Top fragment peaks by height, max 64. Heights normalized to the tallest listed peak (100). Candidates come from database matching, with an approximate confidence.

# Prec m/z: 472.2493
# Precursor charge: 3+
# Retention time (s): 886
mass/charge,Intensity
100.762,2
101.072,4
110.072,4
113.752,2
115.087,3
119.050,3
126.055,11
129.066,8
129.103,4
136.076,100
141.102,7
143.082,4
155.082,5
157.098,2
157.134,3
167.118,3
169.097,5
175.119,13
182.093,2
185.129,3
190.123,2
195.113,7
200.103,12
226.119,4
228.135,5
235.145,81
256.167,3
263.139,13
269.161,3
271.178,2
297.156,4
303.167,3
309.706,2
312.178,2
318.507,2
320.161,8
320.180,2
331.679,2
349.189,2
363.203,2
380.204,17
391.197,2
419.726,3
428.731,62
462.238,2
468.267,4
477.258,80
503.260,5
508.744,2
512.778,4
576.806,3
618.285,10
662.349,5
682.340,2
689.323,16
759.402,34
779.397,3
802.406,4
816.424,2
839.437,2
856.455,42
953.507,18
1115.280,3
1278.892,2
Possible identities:
  YVGAAPPPGHGVHR - 99%
Formula: C64H95N21O16 | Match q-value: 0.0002 | Protein: UPF0098 protein Rv2140c (Rv2140c, P9WFN1) | Location: 118-131 | Species: Mycobacterium tuberculosis | Precursor neutral mass: 1413.726 Da
Fragment annotation:
ion	m/z
y1 +R	175.119
y2 +H	312.178
y4 +GV	468.267
y5^2 +H	303.167
y6 +G	662.349
y6^2	331.679
y7 +P	759.402
y7^2	380.204
y8 +P	856.455
y8^2	428.731
y9 +P	953.507
y9^2	477.258
y10^2 +A	512.778
y12^2 +GA	576.806
b2 +YV	263.139
b3 +G	320.161
b4 +A	391.197
b5 +A	462.238
a2	235.145
a4	363.203
internal GA-28	101.072
internal AA-28	115.087
internal GA	129.066
internal VG-28	129.103
internal AP-28	141.102
internal AA	143.082
internal PG	155.082
internal VG	157.098
internal PP-28	167.118
internal AP	169.097
internal PP	195.113
internal GAA	200.103
internal VGA	228.135
internal GAAP	297.156
internal PPPG	349.189
Imm-H	110.072
Imm-Y	136.076

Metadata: Species in the dataset: Homo sapiens and Mycobacterium tuberculosis H37Rv. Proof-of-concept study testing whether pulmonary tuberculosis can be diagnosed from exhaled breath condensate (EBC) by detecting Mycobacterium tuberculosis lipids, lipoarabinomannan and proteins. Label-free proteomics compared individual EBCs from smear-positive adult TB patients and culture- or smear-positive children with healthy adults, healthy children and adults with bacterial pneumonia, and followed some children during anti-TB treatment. Proteolysis: trypsin. The mass spectrometer used for acquisition was Q Exactive HF-X.